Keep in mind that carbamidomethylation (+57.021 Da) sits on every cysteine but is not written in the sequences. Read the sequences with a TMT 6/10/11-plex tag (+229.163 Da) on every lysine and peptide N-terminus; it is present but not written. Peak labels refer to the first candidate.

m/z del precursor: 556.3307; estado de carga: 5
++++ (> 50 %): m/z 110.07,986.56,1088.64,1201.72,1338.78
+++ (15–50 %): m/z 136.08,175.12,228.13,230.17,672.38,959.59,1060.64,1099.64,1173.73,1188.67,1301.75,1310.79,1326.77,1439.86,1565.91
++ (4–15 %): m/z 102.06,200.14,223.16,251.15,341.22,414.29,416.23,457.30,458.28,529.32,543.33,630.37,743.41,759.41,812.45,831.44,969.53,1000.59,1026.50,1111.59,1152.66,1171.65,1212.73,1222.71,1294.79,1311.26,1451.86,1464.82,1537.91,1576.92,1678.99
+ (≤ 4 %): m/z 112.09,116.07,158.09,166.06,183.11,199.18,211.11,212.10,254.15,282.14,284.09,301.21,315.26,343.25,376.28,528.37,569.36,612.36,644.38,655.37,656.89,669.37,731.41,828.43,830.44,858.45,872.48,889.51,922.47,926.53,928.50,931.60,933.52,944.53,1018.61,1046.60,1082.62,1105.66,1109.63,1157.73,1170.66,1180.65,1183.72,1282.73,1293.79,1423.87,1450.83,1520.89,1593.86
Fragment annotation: y1 +R (175.12), y5 (889.51), y6 +P (986.56), y7 +I (1099.64), y8 +L (1212.73), y9 +N (1326.77), y10 +I (1439.86), y11 +H (1576.92), b1 +L (343.25), b2 +D (458.28), b5 +SGK (959.59), b6 +E (1088.64), b7 +L (1201.72), b8 +H (1338.78), b9 +I (1451.86), b10 +N (1565.91), b11 +L (1678.99), y1-NH3 (158.09), y5-NH3 (872.48), y6-NH3 (969.53), y7-NH3 (1082.62), y9-NH3++ (655.37), b7-H2O (1183.72), a1 (315.26), a5 (931.60), a6 (1060.64), a7 (1173.73), a8 (1310.79), a9 (1423.87), a10 (1537.91), internal IN-CO (200.14), internal PN (212.10), internal LH-CO (223.16), internal IN (228.13), internal LH (251.15), internal INL (341.22), internal PNK (569.36), internal PNKQD (812.45), immonium E (102.06), immonium H (110.07), immonium R-NH3 (112.09), whole tag (230.17)
Likeliest peptide: LDSGKELHINLIPNKQDR
Match probability: 99%
Calculated mass: 2776.6168 Da; Error: +0.1 ppm; Share of listed intensity explained: 74%; Bond coverage: 12 of 17; Neutral mass: 2776.617 Da

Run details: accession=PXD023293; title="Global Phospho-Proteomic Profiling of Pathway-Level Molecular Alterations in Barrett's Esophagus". Organism of origin: Homo sapiens. Proteolytic enzyme: trypsin. Which instrument? Q Exactive HF-X. Where isotope peaks gave a fragment's charge, it was converted to its singly charged m/z.